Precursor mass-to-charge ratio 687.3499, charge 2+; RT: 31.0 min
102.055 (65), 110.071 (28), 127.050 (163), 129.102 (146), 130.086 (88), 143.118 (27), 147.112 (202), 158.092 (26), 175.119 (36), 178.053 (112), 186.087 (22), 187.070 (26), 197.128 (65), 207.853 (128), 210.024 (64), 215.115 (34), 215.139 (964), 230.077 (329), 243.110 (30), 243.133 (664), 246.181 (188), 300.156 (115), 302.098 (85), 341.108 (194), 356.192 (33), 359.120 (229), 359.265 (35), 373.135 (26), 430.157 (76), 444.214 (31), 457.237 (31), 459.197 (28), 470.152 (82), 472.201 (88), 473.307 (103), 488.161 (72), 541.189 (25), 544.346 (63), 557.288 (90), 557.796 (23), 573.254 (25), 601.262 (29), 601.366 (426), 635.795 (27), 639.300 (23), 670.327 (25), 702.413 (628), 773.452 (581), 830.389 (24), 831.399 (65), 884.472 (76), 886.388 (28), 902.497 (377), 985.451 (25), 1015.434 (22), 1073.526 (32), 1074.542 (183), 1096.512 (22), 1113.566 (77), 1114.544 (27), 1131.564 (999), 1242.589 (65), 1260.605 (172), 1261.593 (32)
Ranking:
* LEGD(cam)EATGANIVK (prob. 90%)
Modifications: carbamidomethylation on D4 | Precursor mass error: +1.3 ppm | Backbone bonds with an ion: 12 of 12 | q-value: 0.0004 | Measured neutral mass: 1372.685 Da
Fragment matches:
y1 +K: 147.112
y2 +V: 246.181
y3 +I: 359.265
y4 +N: 473.307
y5 +A: 544.346
y6 +G: 601.366
y7 +T: 702.413
y8 +A: 773.452
y9 +E: 902.497
y10 +D(cam): 1074.542
y11 +G: 1131.564
y12 +E: 1260.605
b2 +LE: 243.133
b3 +G: 300.156
b4 +D(cam): 472.201
b10: 1015.434
y1-H2O: 129.102
y1-NH3: 130.086
y11-NH3: 1114.544
y12-H2O: 1242.589
a2: 215.139
AN-CO internal: 158.092
AN internal: 186.087
EG internal: 187.070
GD(cam) internal: 230.077
GAN internal: 243.110
D(cam)E internal: 302.098
EGD(cam)-H2O internal: 341.108
GANI internal: 356.192
EGD(cam) internal: 359.120
D(cam)EA internal: 373.135
GD(cam)EA internal: 430.157
EGD(cam)E internal: 488.161
imm E: 102.055

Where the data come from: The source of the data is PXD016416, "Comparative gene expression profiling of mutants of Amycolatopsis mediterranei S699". The sample is from Amycolatopsis mediterranei S699. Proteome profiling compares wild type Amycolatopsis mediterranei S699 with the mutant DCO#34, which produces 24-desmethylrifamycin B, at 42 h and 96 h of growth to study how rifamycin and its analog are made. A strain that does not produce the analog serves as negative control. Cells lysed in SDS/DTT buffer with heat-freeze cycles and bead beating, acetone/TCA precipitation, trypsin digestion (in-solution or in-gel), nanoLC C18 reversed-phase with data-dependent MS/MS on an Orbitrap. Experimental condition: material: cells. The digestion used trypsin. Instrument | Q Exactive.